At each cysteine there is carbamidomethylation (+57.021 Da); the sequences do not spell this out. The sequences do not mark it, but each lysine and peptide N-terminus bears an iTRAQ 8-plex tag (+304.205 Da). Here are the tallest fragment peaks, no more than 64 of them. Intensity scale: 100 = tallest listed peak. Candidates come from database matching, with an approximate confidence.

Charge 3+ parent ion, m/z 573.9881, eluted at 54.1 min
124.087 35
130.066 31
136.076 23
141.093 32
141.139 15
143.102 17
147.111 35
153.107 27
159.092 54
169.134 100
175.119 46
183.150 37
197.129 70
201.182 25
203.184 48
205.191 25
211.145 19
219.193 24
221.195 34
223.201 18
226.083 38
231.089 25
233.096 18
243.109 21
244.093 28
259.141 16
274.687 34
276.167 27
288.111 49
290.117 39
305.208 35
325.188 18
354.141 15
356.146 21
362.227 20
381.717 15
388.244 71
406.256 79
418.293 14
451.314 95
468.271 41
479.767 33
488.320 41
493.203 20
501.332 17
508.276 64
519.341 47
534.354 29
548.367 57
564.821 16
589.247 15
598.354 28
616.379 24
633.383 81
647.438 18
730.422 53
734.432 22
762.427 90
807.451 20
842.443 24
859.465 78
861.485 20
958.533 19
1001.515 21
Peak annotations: 175.119 (y(1)), 259.141 (y(2)-NH3), 276.167 (y(2)), 406.256 (b(1)), 479.767 (y(8)++), 488.320 (y(4)), 501.332 (b(2)-H2O), 519.341 (b(2)), 616.379 (y(5)), 633.383 (b(3)), 730.422 (y(6)), 734.432 (a(4)), 762.427 (b(4)), 842.443 (y(7)-NH3), 859.465 (y(7)), 861.485 (b(5)), 958.533 (y(8))
Sequences that fit:
1) TINEVENQVLTR (99%)
Monoisotopic mass: 1718.9470 Da
Error: -2.6 ppm
Matched intensity: 32%
Neutral mass: 1718.942 Da

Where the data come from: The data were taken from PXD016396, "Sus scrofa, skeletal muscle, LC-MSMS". The sample analysed here came from Sus scrofa domesticus. Recorded for this sample: run type: fraction series; strain: Duroc x Landrace x Large White crossbred; material: longissimus dorsi skeletal muscle; multiplexed diets: control (1.31% lysine), lysine deficiency (0.83% lysine), lysine rescue, pooled reference; fraction: 12. The protease used was trypsin. Acquisition: HCD on Orbitrap Fusion.